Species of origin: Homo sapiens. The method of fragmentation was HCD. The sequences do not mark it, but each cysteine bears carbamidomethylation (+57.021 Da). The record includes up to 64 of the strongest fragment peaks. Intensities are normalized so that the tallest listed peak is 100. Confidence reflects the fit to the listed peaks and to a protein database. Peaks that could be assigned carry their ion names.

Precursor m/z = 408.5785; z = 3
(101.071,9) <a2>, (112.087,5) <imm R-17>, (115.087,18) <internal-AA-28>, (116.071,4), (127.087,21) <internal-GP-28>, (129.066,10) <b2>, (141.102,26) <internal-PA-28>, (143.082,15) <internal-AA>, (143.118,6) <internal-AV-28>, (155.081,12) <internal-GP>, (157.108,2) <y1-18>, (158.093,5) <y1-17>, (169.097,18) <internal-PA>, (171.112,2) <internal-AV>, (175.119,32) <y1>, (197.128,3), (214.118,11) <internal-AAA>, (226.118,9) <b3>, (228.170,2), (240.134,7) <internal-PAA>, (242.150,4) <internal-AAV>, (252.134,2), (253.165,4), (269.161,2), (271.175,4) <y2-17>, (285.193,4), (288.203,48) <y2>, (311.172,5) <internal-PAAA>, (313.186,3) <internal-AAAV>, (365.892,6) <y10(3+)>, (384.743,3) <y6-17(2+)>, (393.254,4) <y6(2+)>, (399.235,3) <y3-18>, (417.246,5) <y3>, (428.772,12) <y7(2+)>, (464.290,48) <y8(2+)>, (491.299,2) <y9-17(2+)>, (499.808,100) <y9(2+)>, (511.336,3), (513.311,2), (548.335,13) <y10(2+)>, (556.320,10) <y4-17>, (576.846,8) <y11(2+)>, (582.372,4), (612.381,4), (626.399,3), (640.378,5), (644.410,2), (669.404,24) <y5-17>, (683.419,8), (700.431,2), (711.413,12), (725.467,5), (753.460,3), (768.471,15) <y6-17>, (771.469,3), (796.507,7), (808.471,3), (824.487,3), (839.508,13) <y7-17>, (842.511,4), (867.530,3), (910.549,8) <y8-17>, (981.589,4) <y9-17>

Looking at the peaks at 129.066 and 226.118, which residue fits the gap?
Spacing 97.052 -> proline (P), residue mass 97.053.

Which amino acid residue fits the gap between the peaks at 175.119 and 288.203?
Observed difference: 113.084. Matching residue: leucine or isoleucine (L/I). Residue mass: 113.084.

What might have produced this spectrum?
1. AGPAAAVLRELR | very high